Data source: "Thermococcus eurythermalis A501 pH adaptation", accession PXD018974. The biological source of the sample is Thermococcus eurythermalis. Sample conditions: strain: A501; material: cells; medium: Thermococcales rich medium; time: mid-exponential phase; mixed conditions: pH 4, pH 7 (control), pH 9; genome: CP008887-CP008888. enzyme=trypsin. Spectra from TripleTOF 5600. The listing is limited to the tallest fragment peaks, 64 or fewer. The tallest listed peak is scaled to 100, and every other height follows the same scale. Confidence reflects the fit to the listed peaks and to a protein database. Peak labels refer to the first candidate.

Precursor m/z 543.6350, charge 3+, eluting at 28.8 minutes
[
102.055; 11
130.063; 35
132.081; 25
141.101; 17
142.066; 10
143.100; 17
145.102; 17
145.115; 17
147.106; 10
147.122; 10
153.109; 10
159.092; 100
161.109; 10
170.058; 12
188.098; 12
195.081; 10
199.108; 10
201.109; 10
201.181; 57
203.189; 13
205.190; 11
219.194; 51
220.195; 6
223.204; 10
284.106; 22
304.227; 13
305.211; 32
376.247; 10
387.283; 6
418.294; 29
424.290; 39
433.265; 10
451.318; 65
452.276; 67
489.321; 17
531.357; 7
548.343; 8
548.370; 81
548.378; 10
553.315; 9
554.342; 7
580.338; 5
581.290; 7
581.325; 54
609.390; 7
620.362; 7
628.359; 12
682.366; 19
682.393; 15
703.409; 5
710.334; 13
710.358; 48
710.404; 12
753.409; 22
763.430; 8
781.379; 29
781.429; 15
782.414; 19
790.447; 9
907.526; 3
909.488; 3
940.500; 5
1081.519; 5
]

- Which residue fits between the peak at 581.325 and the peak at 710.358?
  A gap of 129.033 fits glutamate (E), residue mass 129.043.

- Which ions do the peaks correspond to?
  451.318 y1, 548.370 y2, 452.276 b1, 581.325 b2, 710.358 b3, 781.379 b4, 1081.519 b6, 531.357 y2-NH3, 424.290 a1, 553.315 a2, 682.366 a3, 753.409 a4, 102.055 Imm-E, 159.092 Imm-W, 305.211 tag ion

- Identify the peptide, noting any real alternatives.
  (itraq8)-FEEAWNPK(itraq8) (prob. 99%)